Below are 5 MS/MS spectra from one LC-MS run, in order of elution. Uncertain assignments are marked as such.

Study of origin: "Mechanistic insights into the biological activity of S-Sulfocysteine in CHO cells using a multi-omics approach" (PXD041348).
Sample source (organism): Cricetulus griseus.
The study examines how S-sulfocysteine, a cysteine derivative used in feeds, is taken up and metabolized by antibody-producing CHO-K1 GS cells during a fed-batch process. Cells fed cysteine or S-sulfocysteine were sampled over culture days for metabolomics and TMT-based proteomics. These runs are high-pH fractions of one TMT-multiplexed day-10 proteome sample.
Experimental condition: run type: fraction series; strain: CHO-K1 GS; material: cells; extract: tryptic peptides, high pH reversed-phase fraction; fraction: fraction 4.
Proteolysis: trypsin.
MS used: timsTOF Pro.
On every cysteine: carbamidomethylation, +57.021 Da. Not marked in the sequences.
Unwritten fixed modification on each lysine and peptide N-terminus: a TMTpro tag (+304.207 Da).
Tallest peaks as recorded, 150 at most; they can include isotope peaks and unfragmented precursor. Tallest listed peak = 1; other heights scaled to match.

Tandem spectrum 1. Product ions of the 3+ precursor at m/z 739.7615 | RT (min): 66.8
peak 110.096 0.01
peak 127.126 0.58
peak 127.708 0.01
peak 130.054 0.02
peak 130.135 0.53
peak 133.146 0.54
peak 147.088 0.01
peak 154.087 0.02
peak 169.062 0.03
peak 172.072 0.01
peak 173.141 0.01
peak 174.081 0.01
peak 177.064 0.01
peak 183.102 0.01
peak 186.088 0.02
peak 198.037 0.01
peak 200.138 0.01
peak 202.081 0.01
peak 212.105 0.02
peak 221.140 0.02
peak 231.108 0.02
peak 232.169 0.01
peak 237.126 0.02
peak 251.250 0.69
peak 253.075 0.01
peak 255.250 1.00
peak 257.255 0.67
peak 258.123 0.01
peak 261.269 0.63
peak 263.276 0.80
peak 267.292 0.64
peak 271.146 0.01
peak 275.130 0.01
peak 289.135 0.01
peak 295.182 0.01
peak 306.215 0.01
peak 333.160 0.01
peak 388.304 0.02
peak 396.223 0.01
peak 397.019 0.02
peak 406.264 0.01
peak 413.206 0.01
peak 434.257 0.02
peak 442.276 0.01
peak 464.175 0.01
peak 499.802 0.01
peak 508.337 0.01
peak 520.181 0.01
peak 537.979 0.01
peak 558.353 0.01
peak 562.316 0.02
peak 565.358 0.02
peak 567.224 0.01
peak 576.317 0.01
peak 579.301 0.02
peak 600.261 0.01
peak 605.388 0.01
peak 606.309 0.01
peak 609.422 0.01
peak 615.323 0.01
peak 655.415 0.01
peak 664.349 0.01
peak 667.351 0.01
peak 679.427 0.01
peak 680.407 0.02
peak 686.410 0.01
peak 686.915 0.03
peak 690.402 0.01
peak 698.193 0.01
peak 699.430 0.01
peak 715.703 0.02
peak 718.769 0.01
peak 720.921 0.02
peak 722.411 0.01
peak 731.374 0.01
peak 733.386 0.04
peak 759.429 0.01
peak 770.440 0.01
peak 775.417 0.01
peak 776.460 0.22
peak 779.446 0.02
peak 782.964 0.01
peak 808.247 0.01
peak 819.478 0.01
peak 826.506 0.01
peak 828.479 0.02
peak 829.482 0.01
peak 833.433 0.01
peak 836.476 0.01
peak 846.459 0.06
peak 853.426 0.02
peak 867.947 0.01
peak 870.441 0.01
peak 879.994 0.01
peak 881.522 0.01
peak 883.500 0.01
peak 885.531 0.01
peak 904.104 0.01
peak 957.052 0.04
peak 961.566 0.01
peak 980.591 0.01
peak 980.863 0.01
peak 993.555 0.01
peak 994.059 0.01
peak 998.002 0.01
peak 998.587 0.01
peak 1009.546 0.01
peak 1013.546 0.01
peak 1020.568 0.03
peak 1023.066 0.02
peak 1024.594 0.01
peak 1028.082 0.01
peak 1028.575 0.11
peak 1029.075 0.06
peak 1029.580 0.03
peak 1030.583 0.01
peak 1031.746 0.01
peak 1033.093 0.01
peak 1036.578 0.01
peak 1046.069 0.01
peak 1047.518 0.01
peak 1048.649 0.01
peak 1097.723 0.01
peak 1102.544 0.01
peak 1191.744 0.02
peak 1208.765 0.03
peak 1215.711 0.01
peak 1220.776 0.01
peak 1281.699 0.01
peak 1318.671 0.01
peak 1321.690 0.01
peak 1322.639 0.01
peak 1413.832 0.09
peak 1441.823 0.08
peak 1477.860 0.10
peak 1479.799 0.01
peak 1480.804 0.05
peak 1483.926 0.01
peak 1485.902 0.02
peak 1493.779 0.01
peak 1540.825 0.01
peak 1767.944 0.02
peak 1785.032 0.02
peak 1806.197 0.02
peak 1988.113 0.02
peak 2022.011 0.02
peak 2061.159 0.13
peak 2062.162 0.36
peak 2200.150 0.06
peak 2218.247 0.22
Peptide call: EQGNIYKPNNK
ID confidence: 0.90
Molecular formula: C80[13C]21H164N20[15N]6O28
Calculated monoisotopic mass: 2216.2735 Da
Protein: Caveolin (Cav1, A0A8C2MM44)
Species: Cricetulus griseus
Measured neutral mass: 2216.263 Da
Interpreted peaks: 127.126 reporter ion, 133.146 reporter ion, 130.135 reporter ion, 776.460 y4, 1413.832 a7, 1441.823 b7, 846.459 b5, 733.386 b4, 1208.765 y5, 565.358 y2, 434.257 b1, 562.316 b2, 828.479 y9++, 1191.744 y5-NH3, 1009.546 b6, 406.264 a1, 686.410 y6++, 759.429 y4-NH3

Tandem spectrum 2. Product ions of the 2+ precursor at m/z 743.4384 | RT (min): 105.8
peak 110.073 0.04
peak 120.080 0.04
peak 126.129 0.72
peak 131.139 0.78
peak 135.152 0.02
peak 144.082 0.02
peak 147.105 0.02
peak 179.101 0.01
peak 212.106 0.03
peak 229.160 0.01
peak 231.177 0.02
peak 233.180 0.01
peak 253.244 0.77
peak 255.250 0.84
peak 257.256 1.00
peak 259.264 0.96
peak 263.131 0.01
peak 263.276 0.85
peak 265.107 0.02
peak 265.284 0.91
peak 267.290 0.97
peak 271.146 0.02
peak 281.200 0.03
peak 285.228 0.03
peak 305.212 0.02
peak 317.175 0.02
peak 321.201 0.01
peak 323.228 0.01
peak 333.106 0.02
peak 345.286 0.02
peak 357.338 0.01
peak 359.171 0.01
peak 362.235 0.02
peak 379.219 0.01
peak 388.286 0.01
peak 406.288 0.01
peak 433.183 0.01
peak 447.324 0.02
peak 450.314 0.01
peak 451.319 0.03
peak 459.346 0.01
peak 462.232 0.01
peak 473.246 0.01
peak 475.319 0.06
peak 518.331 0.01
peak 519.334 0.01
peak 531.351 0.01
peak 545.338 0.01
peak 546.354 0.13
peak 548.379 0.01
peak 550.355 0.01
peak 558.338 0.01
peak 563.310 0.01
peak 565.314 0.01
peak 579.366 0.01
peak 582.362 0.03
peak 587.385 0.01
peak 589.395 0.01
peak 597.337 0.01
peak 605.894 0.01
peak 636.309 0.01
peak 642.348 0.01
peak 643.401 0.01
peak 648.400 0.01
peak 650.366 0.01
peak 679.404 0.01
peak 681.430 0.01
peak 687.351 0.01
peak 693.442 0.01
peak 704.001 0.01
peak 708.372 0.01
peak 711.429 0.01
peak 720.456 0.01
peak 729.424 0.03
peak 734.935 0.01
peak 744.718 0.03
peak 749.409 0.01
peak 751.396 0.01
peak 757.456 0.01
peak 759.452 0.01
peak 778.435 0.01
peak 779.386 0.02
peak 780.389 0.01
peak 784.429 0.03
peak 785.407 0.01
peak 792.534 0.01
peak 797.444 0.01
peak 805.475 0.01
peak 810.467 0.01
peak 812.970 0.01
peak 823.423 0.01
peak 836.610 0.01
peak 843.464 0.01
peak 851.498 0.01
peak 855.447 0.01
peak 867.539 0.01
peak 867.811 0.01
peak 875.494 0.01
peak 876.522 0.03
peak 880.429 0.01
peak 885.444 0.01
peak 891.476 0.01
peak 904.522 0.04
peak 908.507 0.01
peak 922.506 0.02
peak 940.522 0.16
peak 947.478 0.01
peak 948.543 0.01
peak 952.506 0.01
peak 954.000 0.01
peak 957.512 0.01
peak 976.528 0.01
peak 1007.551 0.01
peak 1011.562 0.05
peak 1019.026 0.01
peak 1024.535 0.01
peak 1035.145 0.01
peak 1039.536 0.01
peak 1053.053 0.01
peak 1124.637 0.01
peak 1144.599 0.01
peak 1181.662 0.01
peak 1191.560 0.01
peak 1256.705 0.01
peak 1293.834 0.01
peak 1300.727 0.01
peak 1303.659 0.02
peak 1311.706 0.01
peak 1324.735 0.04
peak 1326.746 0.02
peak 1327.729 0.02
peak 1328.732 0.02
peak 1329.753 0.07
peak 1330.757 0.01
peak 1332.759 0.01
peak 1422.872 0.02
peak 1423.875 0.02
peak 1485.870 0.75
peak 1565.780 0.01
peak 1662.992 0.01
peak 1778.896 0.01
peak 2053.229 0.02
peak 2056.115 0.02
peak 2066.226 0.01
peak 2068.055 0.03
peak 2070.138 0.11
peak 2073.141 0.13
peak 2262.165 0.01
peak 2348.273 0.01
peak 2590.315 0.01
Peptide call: GIAPNFMK
ID confidence: 0.90
Molecular formula: C56[13C]14H114N12[15N]4O16S
Calculated monoisotopic mass: 1484.8671 Da
Measured neutral mass: 1484.862 Da
Interpreted peaks: 131.139 reporter ion, 1485.870 parent, 126.129 reporter ion, 940.522 y5, 546.354 b3, 475.319 b2, 1011.562 y6, 120.080 imm(F), 904.522 b6, 582.362 y2, 451.319 y1, 729.424 y3, 876.522 a6, 447.324 a2, 362.235 b1, 135.152 reporter ion, 305.212 tag ion, 734.935 parent-NH3++, 843.464 y4, 643.401 b4, 757.456 b5, 1124.637 y7

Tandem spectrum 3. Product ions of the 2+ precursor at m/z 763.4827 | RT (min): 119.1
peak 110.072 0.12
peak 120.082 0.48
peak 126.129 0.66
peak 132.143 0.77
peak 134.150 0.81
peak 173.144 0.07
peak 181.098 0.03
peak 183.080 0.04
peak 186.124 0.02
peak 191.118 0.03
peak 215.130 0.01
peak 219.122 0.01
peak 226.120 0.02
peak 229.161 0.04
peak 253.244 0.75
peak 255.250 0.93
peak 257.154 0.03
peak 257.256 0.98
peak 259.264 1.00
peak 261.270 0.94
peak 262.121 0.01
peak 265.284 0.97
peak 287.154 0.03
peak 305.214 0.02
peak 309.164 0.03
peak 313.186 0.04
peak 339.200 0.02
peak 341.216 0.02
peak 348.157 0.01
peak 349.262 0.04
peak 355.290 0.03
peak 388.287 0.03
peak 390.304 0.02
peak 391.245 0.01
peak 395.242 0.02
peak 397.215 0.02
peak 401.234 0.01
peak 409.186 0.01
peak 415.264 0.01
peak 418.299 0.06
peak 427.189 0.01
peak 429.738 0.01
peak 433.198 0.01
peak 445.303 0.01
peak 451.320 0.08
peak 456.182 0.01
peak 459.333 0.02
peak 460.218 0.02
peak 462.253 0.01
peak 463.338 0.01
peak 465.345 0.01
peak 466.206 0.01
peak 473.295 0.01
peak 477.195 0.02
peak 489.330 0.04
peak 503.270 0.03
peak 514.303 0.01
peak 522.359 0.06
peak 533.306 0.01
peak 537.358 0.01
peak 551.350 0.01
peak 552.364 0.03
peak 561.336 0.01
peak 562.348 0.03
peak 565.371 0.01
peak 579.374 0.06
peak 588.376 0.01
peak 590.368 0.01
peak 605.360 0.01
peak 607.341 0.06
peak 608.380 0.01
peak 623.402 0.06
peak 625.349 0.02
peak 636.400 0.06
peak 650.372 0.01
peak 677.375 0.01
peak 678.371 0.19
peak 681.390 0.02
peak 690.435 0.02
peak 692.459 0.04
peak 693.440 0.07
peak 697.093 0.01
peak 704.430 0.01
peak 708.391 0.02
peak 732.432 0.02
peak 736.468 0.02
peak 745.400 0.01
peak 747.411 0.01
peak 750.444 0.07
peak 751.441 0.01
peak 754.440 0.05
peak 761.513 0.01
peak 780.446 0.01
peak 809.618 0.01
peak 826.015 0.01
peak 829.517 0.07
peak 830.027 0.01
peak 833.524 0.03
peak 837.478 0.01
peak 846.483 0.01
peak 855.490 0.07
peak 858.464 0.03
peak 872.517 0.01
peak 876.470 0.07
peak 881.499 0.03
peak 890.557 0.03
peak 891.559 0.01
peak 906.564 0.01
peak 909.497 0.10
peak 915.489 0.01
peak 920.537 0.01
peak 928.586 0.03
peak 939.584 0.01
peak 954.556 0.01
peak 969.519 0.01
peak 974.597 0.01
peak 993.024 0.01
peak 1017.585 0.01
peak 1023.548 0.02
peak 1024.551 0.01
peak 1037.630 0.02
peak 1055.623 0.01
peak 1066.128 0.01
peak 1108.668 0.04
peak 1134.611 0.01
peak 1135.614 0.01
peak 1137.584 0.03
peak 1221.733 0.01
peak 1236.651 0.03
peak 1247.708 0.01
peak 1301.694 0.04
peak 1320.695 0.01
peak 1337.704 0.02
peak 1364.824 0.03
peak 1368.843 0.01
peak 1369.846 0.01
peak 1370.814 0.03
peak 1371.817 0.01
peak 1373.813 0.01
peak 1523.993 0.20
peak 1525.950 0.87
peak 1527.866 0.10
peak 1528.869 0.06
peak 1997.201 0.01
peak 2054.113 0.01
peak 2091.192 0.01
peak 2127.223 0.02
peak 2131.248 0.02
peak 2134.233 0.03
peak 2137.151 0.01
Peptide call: IAFGAPLTK
ID confidence: 0.90
Molecular formula: C60[13C]14H122N12[15N]4O17
Calculated monoisotopic mass: 1524.9525 Da
Protein: Short-chain specific acyl-CoA dehydrogenase, mitochondrial (Acads, G3HI59)
Species: Cricetulus griseus
Measured neutral mass: 1524.951 Da
Interpreted peaks: 1525.950 parent, 134.150 reporter ion, 132.143 reporter ion, 126.129 reporter ion, 120.082 imm(F), 451.320 y1, 636.400 b3, 418.299 b1, 489.330 b2, 1108.668 y8, 552.364 y2, 890.557 y6, 833.524 y5, 305.214 tag ion, 390.304 a1, 1037.630 y7, 974.597 b7, 891.559 y6 M+1
Probably co-isolated: STGGAPTFNVTVTMTAK, charge 3, m/z 764.42; its peaks: 522.359 y2, 623.402 y3, 678.371 b5, 754.440 y4, 855.490 y5, 876.470 b7, 954.556 y6, 1137.584 b9, 1236.651 b10, 1337.704 b11

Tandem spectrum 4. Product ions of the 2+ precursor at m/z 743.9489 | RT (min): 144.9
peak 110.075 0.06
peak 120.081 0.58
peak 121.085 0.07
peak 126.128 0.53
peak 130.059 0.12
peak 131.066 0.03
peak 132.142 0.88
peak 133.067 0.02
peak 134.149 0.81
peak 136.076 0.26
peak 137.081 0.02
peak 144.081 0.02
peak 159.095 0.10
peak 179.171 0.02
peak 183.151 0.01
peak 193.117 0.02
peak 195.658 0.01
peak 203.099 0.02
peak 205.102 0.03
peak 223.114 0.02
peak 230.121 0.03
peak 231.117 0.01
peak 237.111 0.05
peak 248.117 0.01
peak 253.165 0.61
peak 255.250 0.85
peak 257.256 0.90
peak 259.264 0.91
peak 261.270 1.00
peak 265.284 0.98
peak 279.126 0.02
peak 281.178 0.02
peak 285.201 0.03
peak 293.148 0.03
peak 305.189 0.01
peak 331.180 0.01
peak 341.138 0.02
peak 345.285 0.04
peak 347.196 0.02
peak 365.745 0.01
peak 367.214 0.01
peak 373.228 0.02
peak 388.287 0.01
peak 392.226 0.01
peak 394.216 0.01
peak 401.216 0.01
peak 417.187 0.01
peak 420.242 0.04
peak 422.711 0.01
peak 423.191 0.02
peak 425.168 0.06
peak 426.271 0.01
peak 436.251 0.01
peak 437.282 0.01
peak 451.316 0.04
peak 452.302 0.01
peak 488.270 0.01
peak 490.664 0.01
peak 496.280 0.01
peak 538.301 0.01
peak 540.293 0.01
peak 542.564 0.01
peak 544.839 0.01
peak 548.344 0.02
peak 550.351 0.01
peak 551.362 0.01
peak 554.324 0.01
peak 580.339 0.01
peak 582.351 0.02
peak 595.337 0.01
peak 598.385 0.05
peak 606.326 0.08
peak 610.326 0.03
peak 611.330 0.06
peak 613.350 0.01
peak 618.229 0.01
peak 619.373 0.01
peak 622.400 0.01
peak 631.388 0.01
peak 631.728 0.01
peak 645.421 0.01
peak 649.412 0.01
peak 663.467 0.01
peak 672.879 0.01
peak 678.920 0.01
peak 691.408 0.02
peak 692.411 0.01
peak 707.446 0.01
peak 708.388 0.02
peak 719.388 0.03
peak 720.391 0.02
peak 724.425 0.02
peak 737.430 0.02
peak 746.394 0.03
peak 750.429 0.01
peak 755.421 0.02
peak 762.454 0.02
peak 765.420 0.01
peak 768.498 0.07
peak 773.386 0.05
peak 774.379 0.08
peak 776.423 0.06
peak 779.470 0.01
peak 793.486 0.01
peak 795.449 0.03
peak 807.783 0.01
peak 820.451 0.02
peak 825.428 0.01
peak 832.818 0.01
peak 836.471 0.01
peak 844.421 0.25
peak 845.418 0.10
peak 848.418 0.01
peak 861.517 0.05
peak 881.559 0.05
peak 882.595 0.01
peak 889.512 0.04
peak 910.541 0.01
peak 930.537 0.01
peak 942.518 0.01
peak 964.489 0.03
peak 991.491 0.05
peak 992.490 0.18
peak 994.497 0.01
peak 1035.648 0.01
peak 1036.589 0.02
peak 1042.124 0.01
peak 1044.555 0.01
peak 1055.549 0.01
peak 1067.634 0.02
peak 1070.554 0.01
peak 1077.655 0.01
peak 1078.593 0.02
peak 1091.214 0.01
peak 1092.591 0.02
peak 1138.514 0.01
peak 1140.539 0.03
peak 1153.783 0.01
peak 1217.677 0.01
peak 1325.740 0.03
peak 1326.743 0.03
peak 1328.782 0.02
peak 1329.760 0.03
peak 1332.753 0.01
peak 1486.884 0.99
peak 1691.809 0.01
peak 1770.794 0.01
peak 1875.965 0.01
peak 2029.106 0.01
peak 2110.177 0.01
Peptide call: DWIGIFK
ID confidence: 0.90
Molecular formula: C60[13C]14H113N11[15N]4O16
Calculated monoisotopic mass: 1485.8841 Da
Measured neutral mass: 1485.883 Da
Interpreted peaks: 1486.884 parent, 132.142 reporter ion, 134.149 reporter ion, 120.081 imm(F), 126.128 reporter ion, 606.326 b2, 768.498 y4, 121.085 imm(F) M+1, 776.423 b4, 861.517 a5, 598.385 y2, 420.242 b1, 451.316 y1, 889.512 b5, 1036.589 b6, 691.408 a3, 692.411 a3 M+1

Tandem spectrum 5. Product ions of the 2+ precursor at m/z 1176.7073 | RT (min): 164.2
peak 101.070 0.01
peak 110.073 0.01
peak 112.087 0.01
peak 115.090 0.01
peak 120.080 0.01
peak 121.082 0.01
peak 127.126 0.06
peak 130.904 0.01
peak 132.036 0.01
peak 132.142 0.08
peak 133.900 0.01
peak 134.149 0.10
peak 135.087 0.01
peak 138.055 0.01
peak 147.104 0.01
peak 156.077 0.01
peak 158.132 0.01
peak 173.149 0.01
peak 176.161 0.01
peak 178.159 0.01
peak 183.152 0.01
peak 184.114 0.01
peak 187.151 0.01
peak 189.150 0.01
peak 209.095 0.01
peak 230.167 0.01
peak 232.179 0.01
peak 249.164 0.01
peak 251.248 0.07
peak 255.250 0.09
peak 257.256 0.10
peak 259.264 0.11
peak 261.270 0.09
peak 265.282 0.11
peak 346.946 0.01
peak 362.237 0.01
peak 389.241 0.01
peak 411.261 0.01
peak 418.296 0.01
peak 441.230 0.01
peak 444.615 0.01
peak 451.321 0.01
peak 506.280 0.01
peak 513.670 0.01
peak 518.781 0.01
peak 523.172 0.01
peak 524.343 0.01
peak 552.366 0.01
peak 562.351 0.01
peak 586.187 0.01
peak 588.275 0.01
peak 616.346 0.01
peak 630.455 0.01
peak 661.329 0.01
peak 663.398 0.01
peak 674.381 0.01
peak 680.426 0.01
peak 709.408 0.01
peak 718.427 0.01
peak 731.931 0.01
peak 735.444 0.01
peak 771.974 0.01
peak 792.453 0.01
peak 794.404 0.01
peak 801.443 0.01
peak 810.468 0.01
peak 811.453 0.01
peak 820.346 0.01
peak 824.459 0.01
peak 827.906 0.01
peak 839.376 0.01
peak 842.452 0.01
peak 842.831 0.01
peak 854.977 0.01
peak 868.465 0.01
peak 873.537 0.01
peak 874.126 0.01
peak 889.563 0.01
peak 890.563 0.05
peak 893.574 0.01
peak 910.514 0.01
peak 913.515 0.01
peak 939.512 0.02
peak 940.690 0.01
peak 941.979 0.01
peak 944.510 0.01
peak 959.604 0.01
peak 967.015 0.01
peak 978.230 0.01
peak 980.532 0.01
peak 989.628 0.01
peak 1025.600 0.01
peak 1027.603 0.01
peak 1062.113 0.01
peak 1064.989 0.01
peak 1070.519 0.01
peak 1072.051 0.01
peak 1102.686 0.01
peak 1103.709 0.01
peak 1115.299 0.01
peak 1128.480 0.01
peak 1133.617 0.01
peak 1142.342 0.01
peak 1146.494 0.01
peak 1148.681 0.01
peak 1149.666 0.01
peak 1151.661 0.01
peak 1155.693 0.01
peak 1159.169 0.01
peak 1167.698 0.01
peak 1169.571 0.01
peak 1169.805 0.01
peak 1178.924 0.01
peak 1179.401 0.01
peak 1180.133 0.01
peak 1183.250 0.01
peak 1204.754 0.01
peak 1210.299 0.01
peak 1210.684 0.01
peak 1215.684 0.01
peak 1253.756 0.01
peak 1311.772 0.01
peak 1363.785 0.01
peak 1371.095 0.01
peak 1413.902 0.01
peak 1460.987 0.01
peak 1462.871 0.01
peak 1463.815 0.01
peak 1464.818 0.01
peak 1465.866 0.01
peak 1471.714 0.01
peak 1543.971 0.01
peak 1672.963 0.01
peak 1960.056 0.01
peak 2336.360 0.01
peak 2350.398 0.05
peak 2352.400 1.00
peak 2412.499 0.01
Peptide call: GSLTFEPLTLVPIQTK
ID confidence: 0.60
Not ruled out: another sequence or form, probability 0.40
Measured neutral mass: 2351.400 Da
Interpreted peaks: 2352.400 parent, 134.149 reporter ion, 132.142 reporter ion, 127.126 reporter ion, 890.563 y5, 939.512 b6, 680.426 y3, 120.080 imm(F), 663.398 b4, 552.366 y2, 989.628 y6, 1363.785 b10, 451.321 y1, 810.468 b5, 1413.902 y10, 1167.698 parent-H2O++, 562.351 b3, 771.974 y11++, 792.453 b5-H2O, 362.237 b1, 1462.871 b11, 121.082 imm(F) M+1, 101.070 imm(Q), 1672.963 b13, 873.537 y5-NH3, 1149.666 b8